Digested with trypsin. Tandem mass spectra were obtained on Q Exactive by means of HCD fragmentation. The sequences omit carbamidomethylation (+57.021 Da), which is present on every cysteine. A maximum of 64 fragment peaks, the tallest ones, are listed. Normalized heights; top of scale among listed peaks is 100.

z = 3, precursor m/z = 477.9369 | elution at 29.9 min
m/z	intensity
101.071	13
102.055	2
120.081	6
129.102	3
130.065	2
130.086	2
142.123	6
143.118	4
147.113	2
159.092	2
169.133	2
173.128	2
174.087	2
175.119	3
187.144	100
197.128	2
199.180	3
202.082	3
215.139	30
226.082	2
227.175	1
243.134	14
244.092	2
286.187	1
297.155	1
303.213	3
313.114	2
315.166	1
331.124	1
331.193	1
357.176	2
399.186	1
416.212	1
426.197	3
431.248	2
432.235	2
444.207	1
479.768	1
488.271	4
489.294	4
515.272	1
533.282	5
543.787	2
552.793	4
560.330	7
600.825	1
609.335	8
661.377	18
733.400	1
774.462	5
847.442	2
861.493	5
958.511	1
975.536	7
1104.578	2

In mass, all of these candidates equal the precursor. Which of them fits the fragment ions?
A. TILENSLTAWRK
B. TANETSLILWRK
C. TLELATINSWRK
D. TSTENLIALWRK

Choice A, TILENSLTAWRK.

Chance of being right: 99%
Annotation: 102.055: imm(E) | 129.102: y1-H2O | 130.086: y1-NH3 | 147.113: y1 | 159.092: imm(W) | 174.087: internal NS-CO | 187.144: a2 | 197.128: b2-H2O | 199.180: internal IL-CO | 202.082: internal NS | 215.139: b2 | 226.082: internal EN-H2O | 227.175: internal IL | 243.134: internal LE | 244.092: internal EN | 286.187: y2-NH3 | 297.155: internal NSL-H2O | 303.213: y2 | 313.114: internal ENS-H2O | 315.166: internal NSL | 331.124: internal ENS | 331.193: y5 2+ | 357.176: internal LEN | 416.212: internal NSLT | 431.248: y7 2+ | 444.207: internal LENS | 488.271: y8 2+ | 489.294: y3 | 515.272: internal TAWR | 543.787: y9-H2O 2+ | 552.793: y9 2+ | 560.330: y4 | 600.825: y10-NH3 2+ | 609.335: y10 2+ | 661.377: y5 | 774.462: y6 | 861.493: y7 | 958.511: y8-NH3 | 975.536: y8 | 1104.578: y9